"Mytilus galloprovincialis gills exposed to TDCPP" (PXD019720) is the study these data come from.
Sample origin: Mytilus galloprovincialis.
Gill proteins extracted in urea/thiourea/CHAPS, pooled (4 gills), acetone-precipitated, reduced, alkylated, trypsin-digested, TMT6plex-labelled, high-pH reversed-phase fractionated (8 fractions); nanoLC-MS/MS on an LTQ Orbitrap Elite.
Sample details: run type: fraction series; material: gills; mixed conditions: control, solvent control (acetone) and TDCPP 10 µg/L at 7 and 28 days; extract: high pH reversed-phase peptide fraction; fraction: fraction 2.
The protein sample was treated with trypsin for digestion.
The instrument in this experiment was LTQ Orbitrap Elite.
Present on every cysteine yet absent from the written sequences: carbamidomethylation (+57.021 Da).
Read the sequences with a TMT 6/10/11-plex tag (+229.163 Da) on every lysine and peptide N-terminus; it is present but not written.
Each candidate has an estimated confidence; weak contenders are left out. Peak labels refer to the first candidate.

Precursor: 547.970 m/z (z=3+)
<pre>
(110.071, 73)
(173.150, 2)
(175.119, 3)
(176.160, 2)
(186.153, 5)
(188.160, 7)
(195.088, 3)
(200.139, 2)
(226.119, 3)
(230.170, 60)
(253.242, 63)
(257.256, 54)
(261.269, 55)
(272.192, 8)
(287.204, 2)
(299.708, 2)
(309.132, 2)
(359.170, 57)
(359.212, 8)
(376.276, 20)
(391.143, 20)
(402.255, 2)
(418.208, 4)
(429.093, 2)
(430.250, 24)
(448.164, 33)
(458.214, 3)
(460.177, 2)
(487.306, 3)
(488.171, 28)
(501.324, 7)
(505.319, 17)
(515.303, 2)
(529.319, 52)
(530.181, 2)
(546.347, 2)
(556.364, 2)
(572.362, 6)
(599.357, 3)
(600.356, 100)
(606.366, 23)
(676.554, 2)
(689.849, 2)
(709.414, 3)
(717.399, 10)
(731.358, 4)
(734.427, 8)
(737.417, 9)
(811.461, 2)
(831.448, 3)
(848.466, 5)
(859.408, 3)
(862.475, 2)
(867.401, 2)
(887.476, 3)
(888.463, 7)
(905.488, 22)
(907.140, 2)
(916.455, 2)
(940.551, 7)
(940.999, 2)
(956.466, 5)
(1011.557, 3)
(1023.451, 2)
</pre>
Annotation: 110.071 -> immonium H, 195.088 -> int(HG), 230.170 -> whole tag, 309.132 -> int(HGN), 359.212 -> b1, 376.276 -> y1, 402.255 -> a2, 430.250 -> b2, 487.306 -> y2-H2O, 501.324 -> a3, 505.319 -> y2, 529.319 -> b3, 572.362 -> a4, 600.356 -> b4, 606.366 -> y3, 717.399 -> y4-NH3, 734.427 -> y4, 737.417 -> b5, 831.448 -> y5-NH3, 848.466 -> y5, 887.476 -> y6-H2O, 888.463 -> y6-NH3, 905.488 -> y6
Proposed peptide: EAVAHGNQTEK (confident, 99%)
Modifications: only the fixed ones
Formula: C64[13C]8H118N18[15N]2O23
Monoisotopic mass: 1640.8888 Da
Explained intensity: 53%
Backbone bonds with an ion: 10 of 10
Protein: WD repeat and coiled-coil-containing protein (MGAL_10B092318, A0A8B6GRE2)
Residues the ladder does not order: none